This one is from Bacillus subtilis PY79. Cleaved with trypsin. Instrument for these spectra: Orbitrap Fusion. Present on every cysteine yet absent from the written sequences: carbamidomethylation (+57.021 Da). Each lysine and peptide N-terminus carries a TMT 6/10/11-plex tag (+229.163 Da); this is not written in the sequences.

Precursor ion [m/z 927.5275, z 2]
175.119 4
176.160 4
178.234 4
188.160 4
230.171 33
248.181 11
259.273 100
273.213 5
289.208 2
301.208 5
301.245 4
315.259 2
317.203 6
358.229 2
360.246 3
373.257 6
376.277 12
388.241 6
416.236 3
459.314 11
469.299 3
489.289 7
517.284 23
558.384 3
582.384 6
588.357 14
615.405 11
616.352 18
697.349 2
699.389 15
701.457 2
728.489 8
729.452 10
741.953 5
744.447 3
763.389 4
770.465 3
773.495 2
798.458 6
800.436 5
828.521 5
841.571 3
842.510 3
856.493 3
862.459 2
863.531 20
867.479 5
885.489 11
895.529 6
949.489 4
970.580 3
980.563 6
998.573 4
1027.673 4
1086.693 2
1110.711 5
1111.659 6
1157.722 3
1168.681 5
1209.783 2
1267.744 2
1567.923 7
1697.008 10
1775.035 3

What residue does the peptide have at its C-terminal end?
Lysine (K)

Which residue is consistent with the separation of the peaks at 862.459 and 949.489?
gap=87.030; residue=serine (S); residue mass=87.032

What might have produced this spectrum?
- SAEVM[+15.9949]VSILGVM[+15.9949]K - 0.99

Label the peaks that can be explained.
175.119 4 n/a
176.160 4 n/a
178.234 4 n/a
188.160 4 n/a
230.171 33 intact tag
248.181 11 n/a
259.273 100 n/a
273.213 5 n/a
289.208 2 a1
301.208 5 n/a
301.245 4 n/a
315.259 2 n/a
317.203 6 b1
358.229 2 n/a
360.246 3 a2
373.257 6 n/a
376.277 12 y1
388.241 6 b2
416.236 3 n/a
459.314 11 y2-CH4SO
469.299 3 n/a
489.289 7 a3
517.284 23 b3
558.384 3 y3-CH4SO
582.384 6 n/a
588.357 14 a4
615.405 11 y4-CH4SO
616.352 18 b4
697.349 2 n/a
699.389 15 b5-CH4SO
701.457 2 n/a
728.489 8 y5-CH4SO
729.452 10 n/a
741.953 5 n/a
744.447 3 n/a
763.389 4 b5
770.465 3 n/a
773.495 2 n/a
798.458 6 b6-CH4SO
800.436 5 n/a
828.521 5 n/a
841.571 3 y6-CH4SO
842.510 3 n/a
856.493 3 n/a
862.459 2 b6
863.531 20 n/a
867.479 5 n/a
885.489 11 b7-CH4SO
895.529 6 precursor-CH4SO++
949.489 4 b7
970.580 3 n/a
980.563 6 n/a
998.573 4 b8-CH4SO
1027.673 4 y8-CH4SO
1086.693 2 n/a
1110.711 5 n/a
1111.659 6 b9-CH4SO
1157.722 3 n/a
1168.681 5 b10-CH4SO
1209.783 2 n/a
1267.744 2 b11-CH4SO
1567.923 7 n/a
1697.008 10 n/a
1775.035 3 n/a
Likely also present: GKELLSAPLDVVR [z=2] - 175.119 [y1] | 373.257 [y3] | 773.495 [b3] | 856.493 [y8] | 1086.693 [b6]